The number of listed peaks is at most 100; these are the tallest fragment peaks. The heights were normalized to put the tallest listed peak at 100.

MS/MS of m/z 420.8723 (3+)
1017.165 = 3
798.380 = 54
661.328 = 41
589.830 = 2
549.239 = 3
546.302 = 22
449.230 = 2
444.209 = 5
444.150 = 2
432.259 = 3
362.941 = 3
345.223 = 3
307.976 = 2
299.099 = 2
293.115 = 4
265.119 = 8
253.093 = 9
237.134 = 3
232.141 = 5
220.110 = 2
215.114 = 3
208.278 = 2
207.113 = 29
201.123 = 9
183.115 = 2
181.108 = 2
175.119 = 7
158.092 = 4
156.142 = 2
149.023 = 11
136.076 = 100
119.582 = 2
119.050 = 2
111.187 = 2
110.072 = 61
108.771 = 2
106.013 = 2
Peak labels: 110.072 (imm(H)); 136.076 (imm(Y)); 158.092 (y1-NH3); 175.119 (y1); 201.123 (int(SI)); 207.113 (a2); 215.114 (y2-NH3); 232.141 (y2); 237.134 (int(VH)); 253.093 (int(HD)); 265.119 (int(YE-CO)); 293.115 (int(YE)); 345.223 (y3); 432.259 (y4); 449.230 (y8^2+); 546.302 (y5); 661.328 (y6); 798.380 (y7)
Proposed sequence: AYEVHDNSIGR [near certain]
PTMs: none
Elemental formula: C53H81N17O19
Calculated mass: 1259.5895 Da
Precursor error: +4.4 ppm
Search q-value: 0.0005
Measured neutral mass: 1259.595 Da
Residues the ladder does not order: A1-E3

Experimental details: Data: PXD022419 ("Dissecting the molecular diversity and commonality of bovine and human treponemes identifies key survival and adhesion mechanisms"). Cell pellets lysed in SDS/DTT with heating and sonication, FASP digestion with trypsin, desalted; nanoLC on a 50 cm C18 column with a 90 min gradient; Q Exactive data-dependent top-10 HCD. Conditions of this sample: material: cell pellet. Digested with trypsin. These spectra were measured on Q Exactive.